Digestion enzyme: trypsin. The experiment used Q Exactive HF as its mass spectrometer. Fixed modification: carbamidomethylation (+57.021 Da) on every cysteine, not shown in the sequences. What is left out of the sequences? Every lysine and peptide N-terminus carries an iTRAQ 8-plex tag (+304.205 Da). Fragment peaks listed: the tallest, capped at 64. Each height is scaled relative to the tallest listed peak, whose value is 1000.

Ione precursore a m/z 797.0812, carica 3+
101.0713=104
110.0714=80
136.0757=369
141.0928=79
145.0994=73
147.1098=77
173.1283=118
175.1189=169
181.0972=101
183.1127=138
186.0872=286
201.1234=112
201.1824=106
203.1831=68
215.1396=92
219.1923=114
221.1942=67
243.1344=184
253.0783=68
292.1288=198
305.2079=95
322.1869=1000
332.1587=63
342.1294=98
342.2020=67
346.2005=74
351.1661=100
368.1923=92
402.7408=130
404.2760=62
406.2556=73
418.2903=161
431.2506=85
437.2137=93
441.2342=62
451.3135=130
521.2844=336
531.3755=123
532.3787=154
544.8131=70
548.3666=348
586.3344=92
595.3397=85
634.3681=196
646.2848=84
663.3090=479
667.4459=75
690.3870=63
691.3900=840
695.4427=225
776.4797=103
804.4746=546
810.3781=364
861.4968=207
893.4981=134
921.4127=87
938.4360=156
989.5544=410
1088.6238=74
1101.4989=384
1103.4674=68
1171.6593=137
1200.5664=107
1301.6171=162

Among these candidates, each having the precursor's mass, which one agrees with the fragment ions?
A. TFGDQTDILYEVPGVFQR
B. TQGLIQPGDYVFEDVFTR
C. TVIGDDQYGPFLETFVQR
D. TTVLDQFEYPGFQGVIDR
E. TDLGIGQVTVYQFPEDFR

E

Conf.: near certain
Fragment ions: 101.0713 imm. Q | 136.0757 imm. Y | 173.1283 internal VT-CO | 175.1189 y1 | 183.1127 internal VT-H2O | 186.0872 internal GQ | 201.1234 internal VT | 292.1288 internal YQ | 322.1869 y2 | 332.1587 y5++ | 342.1294 internal PED | 406.2556 b1 | 437.2137 y3 | 521.2844 b2 | 634.3681 b3 | 646.2848 y5-NH3 | 663.3090 y5 | 691.3900 b4 | 776.4797 a5 | 804.4746 b5 | 810.3781 y6 | 861.4968 b6 | 921.4127 y7-NH3 | 938.4360 y7 | 989.5544 b7 | 1088.6238 b8 | 1101.4989 y8 | 1171.6593 b9-H2O | 1200.5664 y9 | 1301.6171 y10